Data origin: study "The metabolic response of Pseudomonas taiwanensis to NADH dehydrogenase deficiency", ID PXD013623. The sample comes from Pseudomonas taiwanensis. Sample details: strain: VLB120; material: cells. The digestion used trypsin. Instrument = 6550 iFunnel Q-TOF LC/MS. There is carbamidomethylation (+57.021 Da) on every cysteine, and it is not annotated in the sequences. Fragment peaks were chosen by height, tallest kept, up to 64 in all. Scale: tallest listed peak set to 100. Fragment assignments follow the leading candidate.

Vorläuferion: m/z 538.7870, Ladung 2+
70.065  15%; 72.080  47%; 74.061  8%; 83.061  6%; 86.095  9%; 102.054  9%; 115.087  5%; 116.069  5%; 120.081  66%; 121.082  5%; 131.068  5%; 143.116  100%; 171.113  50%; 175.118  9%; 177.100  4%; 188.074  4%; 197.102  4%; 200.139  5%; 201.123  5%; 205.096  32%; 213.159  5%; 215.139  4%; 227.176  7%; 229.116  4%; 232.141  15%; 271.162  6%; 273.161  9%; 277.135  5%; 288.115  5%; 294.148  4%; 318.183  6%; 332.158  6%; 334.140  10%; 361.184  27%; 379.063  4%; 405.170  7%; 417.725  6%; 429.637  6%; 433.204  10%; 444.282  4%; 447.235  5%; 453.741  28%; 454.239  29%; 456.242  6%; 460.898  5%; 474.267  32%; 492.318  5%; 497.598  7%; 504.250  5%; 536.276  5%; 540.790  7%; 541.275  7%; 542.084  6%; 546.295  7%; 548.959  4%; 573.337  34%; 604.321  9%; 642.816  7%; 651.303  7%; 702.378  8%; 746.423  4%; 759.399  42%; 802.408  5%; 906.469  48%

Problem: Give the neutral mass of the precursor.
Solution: A neutral mass of 1075.559 Da follows from (m/z − 1.00728) × 2.

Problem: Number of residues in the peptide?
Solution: Residues: 10.

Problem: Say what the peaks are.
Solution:
* 72.080 = imm(V)
* 86.095 = imm(L/I)
* 102.054 = imm(E)
* 120.081 = imm(F)
* 143.116 = a2
* 171.113 = b2
* 175.118 = y1
* 205.096 = internal FG
* 213.159 = internal VI
* 232.141 = y2
* 318.183 = b3
* 334.140 = internal FGE
* 361.184 = y3
* 453.741 = y8++
* 454.239 = y8++ isotope
* 474.267 = y4
* 504.250 = b5
* 573.337 = y5
* 702.378 = y6
* 759.399 = y7
* 906.469 = y8

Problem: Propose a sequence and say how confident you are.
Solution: AVFGEVIEGR
Confidence: 0.99
Other possibilities: none

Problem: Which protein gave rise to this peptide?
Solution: Peptidyl-prolyl cis-trans isomerase (ICN73_20980, A0A7L9GDA4), residues 123 to 132; the same sequence is also encoded elsewhere (other genes: 1).

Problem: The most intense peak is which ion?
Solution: The annotation at m/z 143.116 is a2, which stands for the first 2 residues (AV), charge 1+, minus CO.

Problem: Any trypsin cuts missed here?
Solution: It has none.

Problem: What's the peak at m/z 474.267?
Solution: The peak at m/z 474.267 is the ion y4, which here means the last 4 residues (IEGR), charge 1+.